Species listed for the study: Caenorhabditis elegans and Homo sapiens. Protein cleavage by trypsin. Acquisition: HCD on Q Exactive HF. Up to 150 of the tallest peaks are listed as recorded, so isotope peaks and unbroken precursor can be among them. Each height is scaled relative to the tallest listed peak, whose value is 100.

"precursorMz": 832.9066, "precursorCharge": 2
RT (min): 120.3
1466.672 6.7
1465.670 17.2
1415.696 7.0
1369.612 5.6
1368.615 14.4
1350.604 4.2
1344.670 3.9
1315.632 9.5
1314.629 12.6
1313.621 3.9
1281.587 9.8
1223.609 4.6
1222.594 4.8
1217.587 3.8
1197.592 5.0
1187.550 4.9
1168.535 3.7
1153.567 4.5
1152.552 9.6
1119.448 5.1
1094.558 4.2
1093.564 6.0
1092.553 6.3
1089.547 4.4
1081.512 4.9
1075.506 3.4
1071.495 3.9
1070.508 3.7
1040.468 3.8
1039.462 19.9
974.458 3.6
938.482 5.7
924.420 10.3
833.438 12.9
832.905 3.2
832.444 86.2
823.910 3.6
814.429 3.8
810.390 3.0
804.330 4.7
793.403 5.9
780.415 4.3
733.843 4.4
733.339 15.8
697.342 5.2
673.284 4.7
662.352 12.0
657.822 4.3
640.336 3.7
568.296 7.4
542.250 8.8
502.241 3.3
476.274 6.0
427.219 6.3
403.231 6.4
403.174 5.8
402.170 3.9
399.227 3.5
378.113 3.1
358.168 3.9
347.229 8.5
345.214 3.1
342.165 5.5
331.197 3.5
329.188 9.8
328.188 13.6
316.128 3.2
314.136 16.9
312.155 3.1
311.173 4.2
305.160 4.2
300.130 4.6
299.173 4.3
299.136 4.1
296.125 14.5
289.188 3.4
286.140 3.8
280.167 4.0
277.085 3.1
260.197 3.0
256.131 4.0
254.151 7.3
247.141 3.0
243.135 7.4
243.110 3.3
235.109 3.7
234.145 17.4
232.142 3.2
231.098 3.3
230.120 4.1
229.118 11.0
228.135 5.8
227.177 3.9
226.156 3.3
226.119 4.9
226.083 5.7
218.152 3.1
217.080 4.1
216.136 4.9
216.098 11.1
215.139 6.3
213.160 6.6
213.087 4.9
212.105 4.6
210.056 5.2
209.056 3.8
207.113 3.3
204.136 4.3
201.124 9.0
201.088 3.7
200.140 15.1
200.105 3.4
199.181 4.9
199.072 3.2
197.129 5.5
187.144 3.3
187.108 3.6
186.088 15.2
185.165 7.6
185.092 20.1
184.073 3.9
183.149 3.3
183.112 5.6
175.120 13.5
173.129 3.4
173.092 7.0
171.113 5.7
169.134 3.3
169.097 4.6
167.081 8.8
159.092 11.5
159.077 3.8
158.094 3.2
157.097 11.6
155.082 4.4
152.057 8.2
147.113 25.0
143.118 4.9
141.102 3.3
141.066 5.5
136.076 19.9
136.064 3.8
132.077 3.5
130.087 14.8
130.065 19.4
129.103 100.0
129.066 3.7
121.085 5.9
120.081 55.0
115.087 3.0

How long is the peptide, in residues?
The peptide has 14 residues.

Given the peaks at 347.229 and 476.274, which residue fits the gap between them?
The gap amounts to 129.045; the matching residue is glutamate (E) at residue mass 129.043.

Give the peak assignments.
147.113 is y1, 234.145 is y2, 347.229 is y3, 476.274 is y4, 662.352 is y5, 1039.462 is y8, 1152.552 is y9, 1281.587 is y10, 1368.615 is y11, 1465.670 is y12, 733.339 is y12^2, 200.140 is b2, 129.103 is y1-H2O, 130.087 is y1-NH3, 216.136 is y2-H2O, 1350.604 is y11-H2O, 183.112 is b2-NH3, 280.167 is b3-NH3, 832.905 is parent^2, 296.125 is internal PSE-H2O, 314.136 is internal PSE, 378.113 is internal DMM, 427.219 is internal PSEI, 542.250 is internal PSEID, 673.284 is internal PSEIDM, 159.092 is imm. W, 733.843 is y12^2 13C, 1040.468 is y8 13C, 1369.612 is y11 13C, 1466.672 is y12 13C

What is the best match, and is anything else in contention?
AKPSEIDMMWELSK (confident, 99%)

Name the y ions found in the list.
y1, y2, y3, y4, y5, y8, y9, y10, y11 and y12.

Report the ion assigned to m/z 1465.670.
At m/z 1465.670: y12, corresponding to the last 12 residues (PSEIDMMWELSK), charge 1+.

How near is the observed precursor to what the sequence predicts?
Computed m/z 832.9048, giving +2.2 ppm error.